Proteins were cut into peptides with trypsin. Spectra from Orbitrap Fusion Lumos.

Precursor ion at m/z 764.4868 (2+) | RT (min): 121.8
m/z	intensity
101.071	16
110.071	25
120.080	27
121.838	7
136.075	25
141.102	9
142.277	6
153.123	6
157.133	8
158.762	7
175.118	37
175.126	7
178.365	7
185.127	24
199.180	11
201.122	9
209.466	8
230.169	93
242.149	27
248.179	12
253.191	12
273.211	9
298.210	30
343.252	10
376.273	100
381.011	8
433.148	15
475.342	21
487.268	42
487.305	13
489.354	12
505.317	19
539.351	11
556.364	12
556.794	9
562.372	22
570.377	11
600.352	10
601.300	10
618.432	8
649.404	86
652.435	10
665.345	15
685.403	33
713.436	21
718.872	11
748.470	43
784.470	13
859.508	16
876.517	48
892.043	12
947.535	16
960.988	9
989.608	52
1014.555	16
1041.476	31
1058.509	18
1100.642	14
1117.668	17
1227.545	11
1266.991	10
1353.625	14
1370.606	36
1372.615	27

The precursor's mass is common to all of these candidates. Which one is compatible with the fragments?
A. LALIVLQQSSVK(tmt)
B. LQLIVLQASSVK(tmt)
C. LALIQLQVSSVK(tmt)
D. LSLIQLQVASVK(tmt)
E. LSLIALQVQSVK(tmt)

C

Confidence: 0.99
What each peak is:
ion	m/z
immonium Q	101.07
a2	157.13
b2	185.13
intact tag	230.17
b3	298.21
y1	376.27
y2	475.34
b5	539.35
y3	562.37
y4	649.40
b6	652.44
y5	748.47
y6-NH3	859.51
y7	989.61
y8-NH3	1100.64
y8	1117.67